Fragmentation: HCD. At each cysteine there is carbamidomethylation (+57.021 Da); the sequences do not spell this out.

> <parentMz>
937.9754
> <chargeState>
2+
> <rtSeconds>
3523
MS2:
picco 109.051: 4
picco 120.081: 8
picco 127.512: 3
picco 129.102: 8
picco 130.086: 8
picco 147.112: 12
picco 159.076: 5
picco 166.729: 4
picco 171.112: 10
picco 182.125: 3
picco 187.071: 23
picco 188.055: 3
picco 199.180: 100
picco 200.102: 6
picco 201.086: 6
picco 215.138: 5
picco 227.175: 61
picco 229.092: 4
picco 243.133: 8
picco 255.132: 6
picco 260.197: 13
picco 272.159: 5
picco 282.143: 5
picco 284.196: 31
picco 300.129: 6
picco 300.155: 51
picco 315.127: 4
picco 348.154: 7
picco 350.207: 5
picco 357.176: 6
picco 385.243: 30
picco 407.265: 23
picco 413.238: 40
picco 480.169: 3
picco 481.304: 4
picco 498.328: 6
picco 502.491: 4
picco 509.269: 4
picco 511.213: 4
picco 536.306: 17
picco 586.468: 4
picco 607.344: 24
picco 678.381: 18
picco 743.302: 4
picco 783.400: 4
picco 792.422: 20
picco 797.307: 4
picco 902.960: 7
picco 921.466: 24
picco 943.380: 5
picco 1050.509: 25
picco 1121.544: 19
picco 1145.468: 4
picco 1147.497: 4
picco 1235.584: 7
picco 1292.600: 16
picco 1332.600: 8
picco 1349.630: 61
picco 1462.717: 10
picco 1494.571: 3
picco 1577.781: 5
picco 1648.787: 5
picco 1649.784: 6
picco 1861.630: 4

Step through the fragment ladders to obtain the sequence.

The precursor at m/z 937.9754, charge 2+, has a neutral mass of 1873.936 Da.

y series, C-terminal end first, starting from the mass of water plus a proton (19.018):
y1 147.112: +128.094 = K
y2 260.197: +113.085 = L/I
y3 407.265: +147.068 = F
y4 536.306: +129.041 = E
y5 607.344: +71.038 = A
y6 678.381: +71.037 = A
y7 792.422: +114.041 = N
y8 921.466: +129.044 = E
y9 1050.509: +129.043 = E
y10 1121.544: +71.035 = A
y11 1235.584: +114.040 = N
y12 1292.600: +57.016 = G
y13 1349.630: +57.030 = G
y14 1462.717: +113.087 = L/I
y(n) 1648.787: +186.070 = a gap consistent with W, or A + D, or E + G
From the last y ion up to MH+: 226.16 = maybe L/I + L/I

Starting from a proton (1.007), the b series reads from the N-terminus:
b2 227.175: +226.168 = maybe L/I + L/I
b3 284.196: +57.021 = G
b4 413.238: +129.042 = E

That gives <gap 226.168>GELGGNAEENAAEFLK; these steps do not settle the rest. Read L as L or I.

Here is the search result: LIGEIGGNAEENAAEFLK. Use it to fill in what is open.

LI accounts for the 226.168 gap (calc. 226.168).
Total: 1873.942 Da calculated, 1873.936 Da from the precursor.

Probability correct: 0.99
Fragment ions: y1 147.11; y2 260.20; y3 407.27; y4 536.31; y5 607.34; y6 678.38; y7 792.42; y8 921.47; y9 1050.51; y10 1121.54; y11 1235.58; y12 1292.60; y13 1349.63; y14 1462.72; y16 1648.79; b2 227.18; b3 284.20; b4 413.24; y1-H2O 129.10; y1-NH3 130.09; y13-NH3 1332.60; a2 199.18; a4 385.24; internal GE-CO 159.08; internal IG 171.11; internal GE 187.07; internal AE 201.09; internal EI-CO 215.14; internal GGN 229.09; internal EI 243.13; internal IGE-H2O 282.14; internal GGNA 300.13; internal IGE 300.16; internal NAE 315.13; internal AEF 348.15; internal GEIG 357.18; immonium F 120.08; y16 M+1 1649.78